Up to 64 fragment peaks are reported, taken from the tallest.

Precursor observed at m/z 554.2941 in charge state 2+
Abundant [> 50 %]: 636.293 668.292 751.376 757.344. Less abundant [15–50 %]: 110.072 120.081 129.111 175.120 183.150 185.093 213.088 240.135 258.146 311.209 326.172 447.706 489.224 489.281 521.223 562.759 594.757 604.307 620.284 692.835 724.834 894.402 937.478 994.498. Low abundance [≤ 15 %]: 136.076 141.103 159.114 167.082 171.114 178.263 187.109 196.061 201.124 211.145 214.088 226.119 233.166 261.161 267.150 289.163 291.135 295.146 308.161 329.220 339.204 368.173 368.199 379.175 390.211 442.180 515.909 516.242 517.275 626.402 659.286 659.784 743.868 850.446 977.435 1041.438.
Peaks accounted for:
175.12,y1 +R
289.16,y2 +N
390.21,y3 +T
489.28,y4 +V
604.31,y5 +D
751.38,y6 +F
850.45,y7 +V
937.48,y8 +S
994.50,y9 +G
171.11,b2 +LG
258.15,b3 +S
240.14,b3-18
339.20,b4-18
120.08,Imm-F
Shortlist: {"LGSVFDVTNR": "99%"}
Elemental formula: C48H78N14O16 | Bond coverage: 9 of 9 | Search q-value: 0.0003 | Protein's organism: Rhizobium etli | Precursor neutral mass: 1106.574 Da | Stretches of unproven order: none

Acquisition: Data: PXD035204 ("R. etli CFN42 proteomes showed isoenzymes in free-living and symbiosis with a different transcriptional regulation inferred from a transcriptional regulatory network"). Taxon: Rhizobium etli CFN 42. Sample conditions: strain: CFN42; material: bacteroids from root nodules; setting: symbiosis with Phaseolus vulgaris; time: 18 days post-inoculation. The sample was digested using trypsin. Measured on LTQ (HCD).